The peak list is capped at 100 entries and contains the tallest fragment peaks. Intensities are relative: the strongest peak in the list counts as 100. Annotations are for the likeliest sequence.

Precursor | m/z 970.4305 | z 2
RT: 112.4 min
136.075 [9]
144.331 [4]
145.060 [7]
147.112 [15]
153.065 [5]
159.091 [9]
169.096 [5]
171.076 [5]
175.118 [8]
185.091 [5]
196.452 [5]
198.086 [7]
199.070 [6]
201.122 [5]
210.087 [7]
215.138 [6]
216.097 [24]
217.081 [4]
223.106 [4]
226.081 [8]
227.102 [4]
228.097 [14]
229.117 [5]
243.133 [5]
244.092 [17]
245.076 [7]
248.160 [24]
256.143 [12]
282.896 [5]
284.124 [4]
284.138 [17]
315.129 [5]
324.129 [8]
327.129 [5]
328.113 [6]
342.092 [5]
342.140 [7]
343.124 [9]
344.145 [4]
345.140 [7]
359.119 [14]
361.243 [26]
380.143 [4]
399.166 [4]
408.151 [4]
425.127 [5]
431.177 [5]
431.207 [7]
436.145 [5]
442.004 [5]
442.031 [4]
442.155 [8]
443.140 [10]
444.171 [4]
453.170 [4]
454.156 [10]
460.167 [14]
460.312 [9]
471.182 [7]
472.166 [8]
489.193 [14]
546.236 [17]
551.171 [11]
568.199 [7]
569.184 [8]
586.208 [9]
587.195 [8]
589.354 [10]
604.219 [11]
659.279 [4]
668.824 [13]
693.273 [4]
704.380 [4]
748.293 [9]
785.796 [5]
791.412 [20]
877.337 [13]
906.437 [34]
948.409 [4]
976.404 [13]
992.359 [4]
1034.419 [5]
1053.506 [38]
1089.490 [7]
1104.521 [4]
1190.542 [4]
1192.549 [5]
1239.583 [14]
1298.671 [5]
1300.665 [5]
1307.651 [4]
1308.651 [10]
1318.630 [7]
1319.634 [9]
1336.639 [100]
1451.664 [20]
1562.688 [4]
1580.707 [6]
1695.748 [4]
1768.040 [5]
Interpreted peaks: 147.11 = y1+; 248.16 = y2+; 361.24 = y3+; 460.31 = y4+; 589.35 = y5+; 704.38 = y6+; 791.41 = y7+; 906.44 = y8+; 1053.51 = y9+; 1239.58 = y10+; 1336.64 = y11+; 668.82 = y11++; 1451.66 = y12+; 1580.71 = y13+; 145.06 = b2+; 489.19 = b5+; 604.22 = b6+; 1034.42 = b9+; 1318.63 = y11-H2O+; 1562.69 = y13-H2O+; 228.10 = b3-H2O+; 342.14 = b4-H2O+; 343.12 = b4-NH3+; 471.18 = b5-H2O+; 472.17 = b5-NH3+; 586.21 = b6-H2O+; 587.20 = b6-NH3+; 198.09 = internal TN-H2O; 201.12 = internal EV-CO; 215.14 = internal LT; 216.10 = internal TN; 217.08 = internal ED-CO; 226.08 = internal NE-H2O; 229.12 = internal EV; 244.09 = internal NE; 245.08 = internal ED; 256.14 = internal PW-CO; 284.14 = internal PW; 327.13 = internal TNE-H2O; 344.15 = internal DEV; 345.14 = internal TNE; 359.12 = internal NED; 399.17 = internal DPW; 431.18 = internal SDEV; 431.21 = internal PWF; 460.17 = internal TNED; 546.24 = internal DPWF; 748.29 = internal PWFDSD; 159.09 = immonium W; 1319.63 = y11-H2O+ isotope
Interpretation: GSTNEDPWFDSDEVLTK - firm, 99%
Calculated mass: 1938.8483 Da; Error: -1.0 ppm; Explained intensity: 69%; Cleavages seen: 14 of 16; Source protein: B30.2/SPRY domain-containing protein (LOC115578220, A0A671WVN1); Residues: 414-430; Taxon: Sparus aurata

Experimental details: The origin of the sample is Sparus aurata. Recorded for this sample: material: skin mucus; treatment: hypoxia. Proteins were subjected to digestion with trypsin. Acquisition was done on Q Exactive.